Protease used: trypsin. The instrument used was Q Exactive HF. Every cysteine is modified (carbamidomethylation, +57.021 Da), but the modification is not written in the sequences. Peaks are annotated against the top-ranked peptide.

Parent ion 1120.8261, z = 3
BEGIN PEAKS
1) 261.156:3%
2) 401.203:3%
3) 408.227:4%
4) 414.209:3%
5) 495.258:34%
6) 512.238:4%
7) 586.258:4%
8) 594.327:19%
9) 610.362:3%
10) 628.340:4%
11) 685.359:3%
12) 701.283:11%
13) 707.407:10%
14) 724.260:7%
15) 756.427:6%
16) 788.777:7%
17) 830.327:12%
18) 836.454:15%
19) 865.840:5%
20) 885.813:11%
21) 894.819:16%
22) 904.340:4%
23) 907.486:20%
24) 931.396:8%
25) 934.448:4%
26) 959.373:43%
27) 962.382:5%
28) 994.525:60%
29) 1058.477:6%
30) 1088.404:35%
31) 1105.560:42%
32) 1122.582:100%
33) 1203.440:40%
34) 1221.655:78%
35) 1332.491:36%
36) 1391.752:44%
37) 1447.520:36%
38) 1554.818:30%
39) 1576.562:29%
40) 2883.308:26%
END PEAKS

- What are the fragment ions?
  261.156  y2
401.203  internal SAEI
408.227  y3
414.209  b3
495.258  y4
586.258  b5
594.327  y5
701.283  b6
707.407  y6
724.260  b12^2
788.777  b13^2
830.327  b7
836.454  y7
894.819  b15-H2O^2
907.486  y8
959.373  b8
994.525  y9
1088.404  b9
1105.560  y10-NH3
1122.582  y10
1203.440  b10
1221.655  y11
1332.491  b11
1391.752  y13
1447.520  b12
1554.818  y14
1576.562  b13

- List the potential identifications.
  RQEGDDEEEDEDEETYGLVQSAEIVSFNK, probability 0.99

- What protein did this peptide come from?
  EF-1 guanine nucleotide exchange domain-containing protein (TGVEG_226410, V4YX16, Toxoplasma gondii), residues 320 to 348 (other genes whose proteins hold it: 1).

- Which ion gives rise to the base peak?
  Peak at m/z 1122.582, assigned y10: the last 10 residues (QSAEIVSFNK), charge 1+.

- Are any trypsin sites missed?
  Missed after R1; count 1.

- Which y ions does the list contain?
  y2, y3, y4, y5, y6, y7, y8, y9, y10, y11, y13 and y14.